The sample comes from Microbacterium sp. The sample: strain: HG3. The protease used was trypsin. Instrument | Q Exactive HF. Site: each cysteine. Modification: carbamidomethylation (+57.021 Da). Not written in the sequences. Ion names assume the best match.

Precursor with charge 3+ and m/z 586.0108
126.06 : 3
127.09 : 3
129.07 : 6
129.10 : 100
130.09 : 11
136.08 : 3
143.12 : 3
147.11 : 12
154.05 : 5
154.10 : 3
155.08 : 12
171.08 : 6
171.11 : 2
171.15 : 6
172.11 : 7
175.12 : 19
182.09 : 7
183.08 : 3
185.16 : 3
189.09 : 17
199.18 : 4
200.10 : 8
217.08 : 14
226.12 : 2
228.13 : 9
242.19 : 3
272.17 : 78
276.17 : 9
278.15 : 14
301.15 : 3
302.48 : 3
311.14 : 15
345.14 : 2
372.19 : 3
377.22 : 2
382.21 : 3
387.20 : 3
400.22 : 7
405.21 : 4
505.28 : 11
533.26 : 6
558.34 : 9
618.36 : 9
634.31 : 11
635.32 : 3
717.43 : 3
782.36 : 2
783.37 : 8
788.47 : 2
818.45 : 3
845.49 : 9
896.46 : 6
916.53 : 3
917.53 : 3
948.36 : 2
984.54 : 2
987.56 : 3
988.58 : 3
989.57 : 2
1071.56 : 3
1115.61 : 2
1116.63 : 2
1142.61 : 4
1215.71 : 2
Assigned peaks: 147.11: y1, 278.15: y2, 377.22: y3, 505.28: y5, 618.36: y6, 717.43: y7, 788.47: y8, 845.49: y9, 916.53: y10, 987.56: y11, 242.19: b2, 129.10: y1-H2O, 130.09: y1-NH3, 917.53: y10 13C
Peptide candidates: {"IKDGKVQAAGAVIGAVMK": 0.99}
Mods: none
Calculated monoisotopic mass: 1755.0077 Da
Precursor error: +1.6 ppm
Share of listed intensity explained: 35%
Backbone bonds with an ion: 11 of 17
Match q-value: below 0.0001
Protein: Aspartyl/glutamyl-tRNA(Asn/Gln) amidotransferase subunit B (gatB, A0AAJ5VEL0)
Precursor neutral mass: 1755.011 Da